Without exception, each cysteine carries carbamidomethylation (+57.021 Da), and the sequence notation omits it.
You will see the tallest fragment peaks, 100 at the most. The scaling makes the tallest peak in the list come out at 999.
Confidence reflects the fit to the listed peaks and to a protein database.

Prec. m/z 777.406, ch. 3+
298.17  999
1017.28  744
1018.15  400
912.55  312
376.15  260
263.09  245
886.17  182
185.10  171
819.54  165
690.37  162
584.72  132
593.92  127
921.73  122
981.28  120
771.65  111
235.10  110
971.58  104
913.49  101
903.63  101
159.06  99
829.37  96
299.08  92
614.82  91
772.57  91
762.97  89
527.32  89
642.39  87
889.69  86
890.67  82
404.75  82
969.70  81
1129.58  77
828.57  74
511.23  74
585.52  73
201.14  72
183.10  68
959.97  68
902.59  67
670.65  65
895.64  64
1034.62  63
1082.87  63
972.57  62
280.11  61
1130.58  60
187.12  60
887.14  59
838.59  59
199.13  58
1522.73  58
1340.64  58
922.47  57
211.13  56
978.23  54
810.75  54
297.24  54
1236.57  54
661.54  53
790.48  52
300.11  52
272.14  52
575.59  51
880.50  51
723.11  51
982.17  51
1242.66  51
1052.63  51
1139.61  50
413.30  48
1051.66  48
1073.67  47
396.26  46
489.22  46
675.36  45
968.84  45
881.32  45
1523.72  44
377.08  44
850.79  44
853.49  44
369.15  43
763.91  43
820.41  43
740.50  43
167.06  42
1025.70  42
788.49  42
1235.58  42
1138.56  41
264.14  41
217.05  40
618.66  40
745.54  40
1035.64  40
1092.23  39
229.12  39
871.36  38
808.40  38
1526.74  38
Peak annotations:
| m/z | ion |
|---|---|
| 159.06 | W immonium |
| 167.06 | y1-H2O |
| 185.10 | y1 |
| 235.10 | a2 |
| 263.09 | b2 |
| 298.17 | y2 |
| 376.15 | b3 |
| 377.08 | b3 M+1 |
| 404.75 | y6^2+ |
| 413.30 | y3 |
| 489.22 | b4 |
| 527.32 | y4 |
| 584.72 | y9-H2O^2+ |
| 593.92 | y9^2+ |
| 614.82 | y14^3+ |
| 642.39 | y5 |
| 675.36 | b5 |
| 690.37 | y16^3+ |
| 762.97 | y12-H2O^2+ |
| 788.49 | b6 |
| 790.48 | y6-H2O |
| 808.40 | y6 |
| 819.54 | y13-H2O^2+ |
| 828.57 | y13^2+ |
| 902.59 | b14^2+ |
| 912.55 | y14-H2O^2+ |
| 921.73 | y14^2+ |
| 978.23 | y15^2+ |
| 1017.28 | b16^2+ |
| 1034.62 | y16^2+ |
| 1073.67 | b17^2+ |
| 1092.23 | y17^2+ |
| 1522.73 | b12 |
| 1523.72 | b12 M+1 |
Candidate peptides: {"FDLLWLIQDR(+10)PDR(+10)DNDLR(+10)": "99%"}
Formula: C84[13C]18H158N18[15N]12O31
Intensity explained: 53%
Backbone bonds with an ion: 13 of 17
Source protein: DNA replication licensing factor MCM7 (MCM7, P33993)
Location: 515-532
Taxon: Homo sapiens
Measured neutral mass: 2329.196 Da
Order not fixed by the main ion series: I7-D9, R10-D12

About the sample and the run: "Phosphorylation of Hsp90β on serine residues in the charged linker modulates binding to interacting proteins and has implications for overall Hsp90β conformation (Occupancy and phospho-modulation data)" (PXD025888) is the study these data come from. Derived from Homo sapiens. Instrument for these spectra: Orbitrap Fusion. MS2 resolution: low (0.5 m/z tolerance).